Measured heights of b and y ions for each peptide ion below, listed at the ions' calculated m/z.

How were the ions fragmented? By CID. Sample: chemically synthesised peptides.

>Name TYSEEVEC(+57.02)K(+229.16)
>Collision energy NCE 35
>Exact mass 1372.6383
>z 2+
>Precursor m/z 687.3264
#m/z (Th)  Abundance  assignment
665.349  100  y3+
536.306  47  y2+
764.417  32  y4+
376.276  25  y1+
555.271  17  y7++
893.460  15  y5+
1109.535  15  y7+
709.304  14  b6+
610.235  10  b5+
838.346  10  b7+
998.377  7  b8+
481.193  6  b4+
1022.503  6  y6+
636.803  5  y8++
265.118  4  b2+
447.234  4  y5++
352.150  2  b3+
511.755  2  y6++
382.712  1  y4++
$$$$

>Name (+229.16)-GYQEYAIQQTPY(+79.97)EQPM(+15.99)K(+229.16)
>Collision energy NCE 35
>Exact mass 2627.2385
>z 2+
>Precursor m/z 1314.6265
#m/z (Th)  Abundance  assignment
1054.541  100  b7+
1411.706  87  b10+
1217.547  72  y7+
941.457  60  b6+
1182.599  55  b8+
870.419  35  b5+
620.364  33  y3+
707.356  22  b4+
1880.831  13  b13+
578.314  11  b3+
1120.495  10  y6+
748.422  9  y4+
1687.796  9  y11+
1758.833  9  y12+
877.465  6  y5+
1921.897  6  y13+
376.276  4  y1+
450.255  4  b2+
1751.788  4  b12+
523.311  2  y2+
1318.595  2  y8+
1090.003  1  y15++
1171.534  1  y16++
1446.654  1  y9+
1574.712  1  y10+
$$$$

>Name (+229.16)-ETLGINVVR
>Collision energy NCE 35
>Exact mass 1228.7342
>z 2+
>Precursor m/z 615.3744
#m/z (Th)  Abundance  assignment
857.493  100  b6+
871.536  91  y8+
956.561  83  b7+
630.366  72  b4+
1055.630  62  b8+
743.450  61  b5+
359.213  53  b1+
657.404  52  y6+
573.345  44  b3+
770.488  40  y7+
460.260  37  b2+
600.383  23  y5+
487.299  14  y4+
175.119  11  y1+
373.256  11  y3+
274.187  5  y2+
329.206  3  y6++
300.695  2  y5++
436.272  1  y8++
$$$$

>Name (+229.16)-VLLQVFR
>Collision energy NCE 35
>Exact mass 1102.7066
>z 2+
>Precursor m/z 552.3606
#m/z (Th)  Abundance  assignment
683.465  100  b4+
782.534  97  b5+
775.482  96  y6+
442.323  50  b2+
929.602  46  b6+
329.239  44  b1+
662.398  33  y5+
175.119  24  y1+
555.407  18  b3+
322.187  7  y2+
421.256  7  y3+
$$$$

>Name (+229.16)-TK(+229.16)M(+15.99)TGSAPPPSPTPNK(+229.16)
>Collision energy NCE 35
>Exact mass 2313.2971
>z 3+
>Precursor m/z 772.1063
#m/z (Th)  Abundance  assignment
582.335  100  y9++
1151.649  44  b7+
576.328  36  b7++
533.808  30  y8++
1066.609  16  y8+
969.557  15  y7+
624.855  14  b8++
785.472  14  y5+
587.371  13  y3+
1163.662  11  y9+
540.810  6  b6++
485.282  5  y7++
864.474  5  b13++
872.504  4  y6+
1080.612  4  b6+
393.240  3  y5++
617.853  3  y10++
294.189  2  y3++
376.276  2  y1+
673.381  2  b9++
688.476  2  b2+
497.294  1  b5++
1248.702  1  b8+
$$$$